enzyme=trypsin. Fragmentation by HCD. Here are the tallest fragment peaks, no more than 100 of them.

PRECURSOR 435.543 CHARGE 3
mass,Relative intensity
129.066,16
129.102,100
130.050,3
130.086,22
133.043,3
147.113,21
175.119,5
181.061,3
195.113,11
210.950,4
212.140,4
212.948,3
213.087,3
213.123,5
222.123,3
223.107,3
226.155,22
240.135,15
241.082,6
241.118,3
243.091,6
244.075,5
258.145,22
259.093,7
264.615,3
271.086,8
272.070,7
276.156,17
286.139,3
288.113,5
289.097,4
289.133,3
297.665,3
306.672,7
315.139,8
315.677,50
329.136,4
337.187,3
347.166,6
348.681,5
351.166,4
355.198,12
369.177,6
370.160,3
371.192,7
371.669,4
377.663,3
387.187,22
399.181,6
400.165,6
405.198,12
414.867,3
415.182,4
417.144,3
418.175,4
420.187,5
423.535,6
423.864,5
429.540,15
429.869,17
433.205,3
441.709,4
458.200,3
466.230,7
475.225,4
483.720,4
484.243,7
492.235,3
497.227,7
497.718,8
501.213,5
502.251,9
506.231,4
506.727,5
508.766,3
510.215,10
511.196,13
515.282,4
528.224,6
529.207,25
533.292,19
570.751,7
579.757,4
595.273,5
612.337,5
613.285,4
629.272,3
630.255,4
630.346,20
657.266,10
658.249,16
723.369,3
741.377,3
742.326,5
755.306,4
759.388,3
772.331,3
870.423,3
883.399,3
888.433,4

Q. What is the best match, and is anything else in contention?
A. QC(+57.02)KEEPKEEK, probability 99%

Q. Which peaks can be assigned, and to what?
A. 147.113 -> y1, 276.156 -> y2, 405.198 -> y3, 533.292 -> y4, 630.346 -> y5, 315.677 -> y5 2+, 759.388 -> y6, 888.433 -> y7, 508.766 -> y8 2+, 289.097 -> b2, 772.331 -> b6, 579.757 -> b9 2+, 129.102 -> y1-H2O, 130.086 -> y1-NH3, 258.145 -> y2-H2O, 387.187 -> y3-H2O, 515.282 -> y4-H2O, 612.337 -> y5-H2O, 306.672 -> y5-H2O 2+, 741.377 -> y6-H2O, 371.192 -> y6-H2O 2+, 870.423 -> y7-H2O, 271.086 -> b2-H2O, 272.070 -> b2-NH3, 399.181 -> b3-H2O, 400.165 -> b3-NH3, 528.224 -> b4-H2O, 529.207 -> b4-NH3, 264.615 -> b4-H2O 2+, 657.266 -> b5-H2O, 658.249 -> b5-NH3, 329.136 -> b5-H2O 2+, 755.306 -> b6-NH3, 377.663 -> b6-H2O 2+, 883.399 -> b7-NH3, 441.709 -> b7-H2O 2+, 506.231 -> b8-H2O 2+, 506.727 -> b8-NH3 2+, 570.751 -> b9-H2O 2+, 429.540 -> prec-H2O 3+, 429.869 -> prec-NH3 3+, 226.155 -> internal PK, 241.082 -> internal EE-H2O, 259.093 -> internal EE, 289.133 -> internal C(+57.02)K, 337.187 -> internal EPK-H2O, 355.198 -> internal EPK, 418.175 -> internal C(+57.02)KE, 484.243 -> internal KEEP, 133.043 -> immonium C(cam)

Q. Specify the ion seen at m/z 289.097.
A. The ion observed at m/z 289.097 is b2. It represents the first 2 residues (QC), charge 1+.

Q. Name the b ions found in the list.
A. b2, b6 and b9.